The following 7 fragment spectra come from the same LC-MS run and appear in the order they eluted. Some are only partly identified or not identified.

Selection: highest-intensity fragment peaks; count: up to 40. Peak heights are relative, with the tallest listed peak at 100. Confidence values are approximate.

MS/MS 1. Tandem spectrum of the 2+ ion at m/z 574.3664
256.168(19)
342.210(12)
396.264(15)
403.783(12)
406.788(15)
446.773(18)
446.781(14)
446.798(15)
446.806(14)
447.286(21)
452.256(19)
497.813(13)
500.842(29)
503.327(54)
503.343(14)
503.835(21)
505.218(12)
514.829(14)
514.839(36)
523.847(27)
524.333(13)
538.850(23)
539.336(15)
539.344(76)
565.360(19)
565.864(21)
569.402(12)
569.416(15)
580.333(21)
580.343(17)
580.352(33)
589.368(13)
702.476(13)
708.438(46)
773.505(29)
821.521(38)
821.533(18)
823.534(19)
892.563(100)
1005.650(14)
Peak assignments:
b3	256.168
b8-H2O²⁺	403.783
y8²⁺	446.781
y4	452.256
y9²⁺	503.327
b10²⁺	514.839
y10²⁺	538.850
prec-H2O²⁺	565.360
prec-H2O²⁺ M+1	565.864
y5	580.343
y6	708.438
y7	821.521
y8	892.563
y9	1005.650
Sequence: AAIALKKKGFT
How sure: 99%
Mods: none
Explained intensity: 46%
Protein: Bifunctional epoxide hydrolase 2 (Ephx2, P34914)
Order not shown by the fragments: K8-F10

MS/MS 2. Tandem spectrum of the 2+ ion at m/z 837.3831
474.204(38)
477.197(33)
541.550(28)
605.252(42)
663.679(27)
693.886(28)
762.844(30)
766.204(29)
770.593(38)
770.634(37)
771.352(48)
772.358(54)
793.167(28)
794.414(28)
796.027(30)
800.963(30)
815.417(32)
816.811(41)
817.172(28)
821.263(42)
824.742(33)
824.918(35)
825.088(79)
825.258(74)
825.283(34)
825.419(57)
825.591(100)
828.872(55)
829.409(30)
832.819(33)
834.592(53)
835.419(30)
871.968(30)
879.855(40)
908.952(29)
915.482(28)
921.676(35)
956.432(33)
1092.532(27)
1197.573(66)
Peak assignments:
y4	477.197
y5	605.252
b13-NH3²⁺	762.844
b13²⁺	771.352
prec-NH3²⁺	828.872
b8	956.432
b10	1197.573
Sequence: MNFSGKYQLQSQEN
How sure: 90%
Mods: none
Explained intensity: 19%
Protein: Fatty acid-binding protein, liver (Fabp1, P12710)
Order not shown by the fragments: M1-Q8, S11-E13

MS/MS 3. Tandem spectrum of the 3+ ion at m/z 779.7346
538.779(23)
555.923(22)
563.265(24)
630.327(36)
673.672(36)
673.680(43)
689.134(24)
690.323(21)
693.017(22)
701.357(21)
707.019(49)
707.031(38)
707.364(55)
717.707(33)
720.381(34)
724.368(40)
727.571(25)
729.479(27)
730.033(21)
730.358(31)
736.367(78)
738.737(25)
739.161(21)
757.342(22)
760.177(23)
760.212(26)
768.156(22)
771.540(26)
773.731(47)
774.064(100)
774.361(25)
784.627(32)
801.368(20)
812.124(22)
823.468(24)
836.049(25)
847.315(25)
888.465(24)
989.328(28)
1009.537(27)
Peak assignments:
y5	563.265
b12²⁺	720.381
y13²⁺	757.342
prec-H2O³⁺	773.731
prec-NH3³⁺	774.064
y7	801.368
Sequence: QRIALLEEENSRPHTNETSL
How sure: 60%

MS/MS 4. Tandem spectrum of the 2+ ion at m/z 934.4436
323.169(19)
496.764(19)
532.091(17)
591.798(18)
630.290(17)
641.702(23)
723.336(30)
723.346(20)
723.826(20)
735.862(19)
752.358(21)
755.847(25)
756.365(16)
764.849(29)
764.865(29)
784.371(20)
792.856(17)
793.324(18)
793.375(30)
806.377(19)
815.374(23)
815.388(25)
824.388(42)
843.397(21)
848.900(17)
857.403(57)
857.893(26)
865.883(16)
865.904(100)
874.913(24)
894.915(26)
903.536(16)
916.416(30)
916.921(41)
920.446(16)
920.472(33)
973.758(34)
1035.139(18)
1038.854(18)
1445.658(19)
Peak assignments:
b13²⁺	723.336
b14-H2O²⁺	764.865
b15-H2O²⁺	815.388
b15²⁺	824.388
b16-H2O²⁺	865.904
b16²⁺	874.913
b8	920.472
b13	1445.658
Sequence: PAHMLQEISSSYTTTTT
How sure: 90%
Mods: none
Explained intensity: 29%
Protein: Acyl-CoA desaturase 1 (Scd1, P13516)
Order not shown by the fragments: P1-I8, S9-T13

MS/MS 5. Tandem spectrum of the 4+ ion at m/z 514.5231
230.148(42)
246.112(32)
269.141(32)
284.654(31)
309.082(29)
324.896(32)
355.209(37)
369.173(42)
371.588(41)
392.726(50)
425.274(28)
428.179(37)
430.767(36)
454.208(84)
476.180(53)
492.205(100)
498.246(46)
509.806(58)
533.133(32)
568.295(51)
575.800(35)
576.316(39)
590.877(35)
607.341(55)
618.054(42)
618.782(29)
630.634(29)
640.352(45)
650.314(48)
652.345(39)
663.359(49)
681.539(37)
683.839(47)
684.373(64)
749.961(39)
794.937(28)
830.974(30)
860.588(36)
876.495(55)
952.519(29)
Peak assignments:
b4	454.208
y6	684.373
Sequence: TTHNLLFGGTETVGTTLRH
How sure: 60%

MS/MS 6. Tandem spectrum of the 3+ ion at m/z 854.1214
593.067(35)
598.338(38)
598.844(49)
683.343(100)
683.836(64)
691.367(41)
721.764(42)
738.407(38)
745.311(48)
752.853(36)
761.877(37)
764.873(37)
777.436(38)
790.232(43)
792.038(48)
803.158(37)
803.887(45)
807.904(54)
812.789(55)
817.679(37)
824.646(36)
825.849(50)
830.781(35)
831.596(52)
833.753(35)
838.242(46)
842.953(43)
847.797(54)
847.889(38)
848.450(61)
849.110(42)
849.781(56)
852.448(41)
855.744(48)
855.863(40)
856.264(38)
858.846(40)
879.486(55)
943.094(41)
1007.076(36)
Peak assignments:
y11²⁺	598.338
y11²⁺ M+1	598.844
b13²⁺	683.343
b16²⁺	803.887
prec-NH3³⁺	848.450
Sequence: SNLSNTSHAPKLDPGSPELQQVLK
How sure: 60%

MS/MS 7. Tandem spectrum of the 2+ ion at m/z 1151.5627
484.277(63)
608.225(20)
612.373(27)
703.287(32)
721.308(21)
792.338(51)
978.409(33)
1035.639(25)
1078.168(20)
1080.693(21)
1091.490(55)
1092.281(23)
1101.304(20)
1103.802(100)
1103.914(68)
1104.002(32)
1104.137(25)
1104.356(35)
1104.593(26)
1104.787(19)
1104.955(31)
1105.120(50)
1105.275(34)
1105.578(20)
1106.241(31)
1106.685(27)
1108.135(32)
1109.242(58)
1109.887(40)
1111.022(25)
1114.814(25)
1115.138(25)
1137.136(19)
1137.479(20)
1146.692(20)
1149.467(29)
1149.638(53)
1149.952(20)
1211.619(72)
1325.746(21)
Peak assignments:
y5	484.277
b5	608.225
y6	612.373
b6-H2O	703.287
b6	721.308
b7	792.338
b9	978.409
b10	1091.490
y12	1211.619
Sequence: [Acetyl]-SDEFSLADALPEQSSAKPPAVT
How sure: 90%
Mods: acetylation on the N-terminus
Explained intensity: 27%
Protein: MAPK-interacting and spindle-stabilizing protein-like (Mapk1ip1l, Q8BH93)
Order not shown by the fragments: S1-S5, D8-A9, P11-A16, P18-T22

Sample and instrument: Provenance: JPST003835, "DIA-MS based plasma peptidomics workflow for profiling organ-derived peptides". Derived from Mus musculus. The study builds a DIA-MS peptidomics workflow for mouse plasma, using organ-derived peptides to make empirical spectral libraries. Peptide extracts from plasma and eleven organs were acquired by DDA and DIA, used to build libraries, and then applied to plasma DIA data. Recorded for this sample: material: liver; extract: endogenous peptide extract. These peptides were analyzed without prior protease digestion. The mass spectrometer was timsTOF HT.